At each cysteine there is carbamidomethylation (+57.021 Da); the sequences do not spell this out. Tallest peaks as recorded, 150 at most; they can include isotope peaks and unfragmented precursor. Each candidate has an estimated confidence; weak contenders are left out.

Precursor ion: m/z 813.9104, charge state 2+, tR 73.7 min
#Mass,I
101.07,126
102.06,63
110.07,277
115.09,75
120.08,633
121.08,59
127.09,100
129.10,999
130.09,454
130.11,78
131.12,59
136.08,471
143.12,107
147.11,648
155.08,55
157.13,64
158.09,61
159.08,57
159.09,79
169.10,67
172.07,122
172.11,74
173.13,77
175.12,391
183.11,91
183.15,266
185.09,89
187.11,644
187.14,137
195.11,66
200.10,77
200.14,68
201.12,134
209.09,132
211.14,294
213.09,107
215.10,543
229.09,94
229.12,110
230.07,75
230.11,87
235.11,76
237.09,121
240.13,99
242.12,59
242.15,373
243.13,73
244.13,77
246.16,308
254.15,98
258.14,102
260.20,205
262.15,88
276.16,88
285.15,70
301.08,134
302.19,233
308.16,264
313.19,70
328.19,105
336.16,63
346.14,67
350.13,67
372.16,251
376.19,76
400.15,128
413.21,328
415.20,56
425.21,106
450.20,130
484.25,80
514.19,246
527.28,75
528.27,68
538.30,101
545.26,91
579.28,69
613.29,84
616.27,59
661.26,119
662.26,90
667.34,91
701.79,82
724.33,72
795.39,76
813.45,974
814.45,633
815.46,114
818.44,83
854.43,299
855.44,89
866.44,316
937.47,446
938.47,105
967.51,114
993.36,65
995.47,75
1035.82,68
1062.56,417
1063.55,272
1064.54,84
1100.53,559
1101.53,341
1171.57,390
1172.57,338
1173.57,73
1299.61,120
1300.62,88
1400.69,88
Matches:
* DVLQAYAAQELYSR | confident
Modified residues: none
Chemical formula: C72H111N19O24
Error: +0.8 ppm
Matched intensity: 29%
Bond coverage: 12 of 13
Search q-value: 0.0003
Precursor neutral mass: 1625.806 Da
Order not fixed by the main ion series: D1-V2
Fragment ions: 101.07 [immonium Q], 102.06 [immonium E], 136.08 [immonium Y], 158.09 [y1-NH3], 175.12 [y1], 187.11 [a2], 215.10 [b2], 262.15 [y2], 313.19 [int LQA], 328.19 [b3], 425.21 [y3], 527.28 [b5], 538.30 [y4], 667.34 [y5], 795.39 [y6], 866.44 [y7], 937.47 [y8], 938.47 [y8+i], 1100.53 [y9], 1101.53 [y9+i], 1171.57 [y10], 1172.57 [y10+i], 1173.57 [y10+2i], 1299.61 [y11], 1300.62 [y11+i]

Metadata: The sample was sourced from Phaeodactylum tricornutum. The digestion used trypsin. Tandem mass spectra were obtained on Q Exactive HF by means of HCD fragmentation.